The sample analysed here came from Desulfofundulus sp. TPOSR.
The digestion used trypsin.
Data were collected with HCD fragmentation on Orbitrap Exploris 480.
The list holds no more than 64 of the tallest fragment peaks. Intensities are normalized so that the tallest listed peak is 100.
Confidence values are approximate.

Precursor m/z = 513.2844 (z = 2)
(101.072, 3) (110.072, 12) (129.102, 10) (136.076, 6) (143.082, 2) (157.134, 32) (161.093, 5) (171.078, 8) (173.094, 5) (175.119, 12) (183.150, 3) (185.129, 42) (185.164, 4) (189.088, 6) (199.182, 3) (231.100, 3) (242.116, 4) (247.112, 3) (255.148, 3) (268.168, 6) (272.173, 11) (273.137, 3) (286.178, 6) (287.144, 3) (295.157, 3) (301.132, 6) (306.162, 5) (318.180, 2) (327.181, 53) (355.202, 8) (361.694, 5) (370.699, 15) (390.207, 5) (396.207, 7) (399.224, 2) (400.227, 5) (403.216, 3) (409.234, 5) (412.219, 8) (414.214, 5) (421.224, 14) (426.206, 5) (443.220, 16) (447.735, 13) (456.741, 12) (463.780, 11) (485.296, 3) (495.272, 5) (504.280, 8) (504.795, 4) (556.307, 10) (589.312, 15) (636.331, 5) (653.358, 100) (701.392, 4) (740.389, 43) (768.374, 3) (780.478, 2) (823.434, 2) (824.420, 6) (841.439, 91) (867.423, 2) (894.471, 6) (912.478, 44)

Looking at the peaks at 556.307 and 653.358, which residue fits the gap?
The residue mass of proline (P) is 97.053, which matches the gap of 97.051.

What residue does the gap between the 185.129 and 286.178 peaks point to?
The gap amounts to 101.049; the matching residue is threonine (T) at residue mass 101.048.

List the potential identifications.
IATSPIHMR
Assignment confidence: confident

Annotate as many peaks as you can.
110.072: imm(H); 157.134: a2; 161.093: int. TS-CO; 171.078: int. TS-H2O; 173.094: int. AT; 175.119: y1; 185.129: b2; 189.088: int. TS; 268.168: b3-H2O; 286.178: b3; 306.162: y2; 327.181: y5^2+; 355.202: b4-H2O; 361.694: y6-H2O^2+; 370.699: y6^2+; 399.224: int. TSPI; 412.219: y7-H2O^2+; 421.224: y7^2+; 443.220: y3; 447.735: y8-H2O^2+; 456.741: y8^2+; 504.280: p-H2O^2+; 556.307: y4; 636.331: y5-NH3; 653.358: y5; 740.389: y6; 823.434: y7-H2O; 824.420: y7-NH3; 841.439: y7; 894.471: y8-H2O; 912.478: y8

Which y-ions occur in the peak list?
y1, y2, y3, y4, y5, y6, y7 and y8.